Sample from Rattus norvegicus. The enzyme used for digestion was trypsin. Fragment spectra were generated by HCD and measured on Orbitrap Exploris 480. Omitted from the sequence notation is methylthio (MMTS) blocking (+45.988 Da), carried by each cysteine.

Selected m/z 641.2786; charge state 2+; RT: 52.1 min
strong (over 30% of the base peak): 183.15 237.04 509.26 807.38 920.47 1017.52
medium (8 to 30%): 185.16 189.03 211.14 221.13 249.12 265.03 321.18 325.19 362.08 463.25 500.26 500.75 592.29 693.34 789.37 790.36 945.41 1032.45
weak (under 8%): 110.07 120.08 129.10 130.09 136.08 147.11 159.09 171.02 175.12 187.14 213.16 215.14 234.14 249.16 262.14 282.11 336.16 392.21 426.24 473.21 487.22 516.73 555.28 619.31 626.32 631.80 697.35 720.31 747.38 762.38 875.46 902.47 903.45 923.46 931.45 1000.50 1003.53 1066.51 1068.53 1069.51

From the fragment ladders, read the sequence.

For the precursor at m/z 641.2786 in charge state 2+, the neutral mass is 1280.543 Da.

y ladder, starting at 19.018 for water plus a proton, read from the C-terminus:
y1 147.11: +128.09 = K
y2 234.14: +87.03 = S
y3 321.18: +87.04 = S
y4 392.21: +71.03 = A
y5 463.25: +71.04 = A
y6 592.29: +129.04 = E
y7 693.34: +101.05 = T
y8 807.38: +114.04 = N
y9 920.47: +113.09 = L/I
y10 1017.52: +97.05 = P
Step from the final y ion to the whole peptide (MH+): 264.03 = a gap consistent with C(+45.99) + D

b series | from N-terminus | start H+ (1.007):
b2 265.03: +264.02 = a gap consistent with C(+45.99) + D
b3 362.08: +97.05 = P

From these steps alone: [264.02]PLNTEAASSK. Any L could be I.

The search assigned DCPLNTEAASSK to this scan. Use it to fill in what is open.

264.02: DC[Methylthio], 264.024 by calculation
Whole peptide: calculated 1280.538 Da, measured 1280.543.

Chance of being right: 99%
What each peak is:
m/z 147.11: y_1
m/z 234.14: y_2
m/z 321.18: y_3
m/z 392.21: y_4
m/z 463.25: y_5
m/z 592.29: y_6
m/z 693.34: y_7
m/z 807.38: y_8
m/z 920.47: y_9
m/z 1017.52: y_10
m/z 509.26: y_10^2
m/z 265.03: b_2
m/z 362.08: b_3
m/z 129.10: y_1-18
m/z 130.09: y_1-17
m/z 789.37: y_8-18
m/z 790.36: y_8-17
m/z 903.45: y_9-17
m/z 1000.50: y_10-17
m/z 500.26: y_10-18^2
m/z 500.75: y_10-17^2
m/z 237.04: a_2
m/z 183.15: int PL-28
m/z 211.14: int PL
m/z 325.19: int PLN
m/z 426.24: int PLNT
m/z 555.28: int PLNTE
m/z 626.32: int PLNTEA
Looks chimeric with: TFSPQDLDDDK, 2+, precursor 640.79. Ions: b_2 249.12, y_2 262.14, b_3 336.16, y_6 720.31, y_8 945.41, y_9 1032.45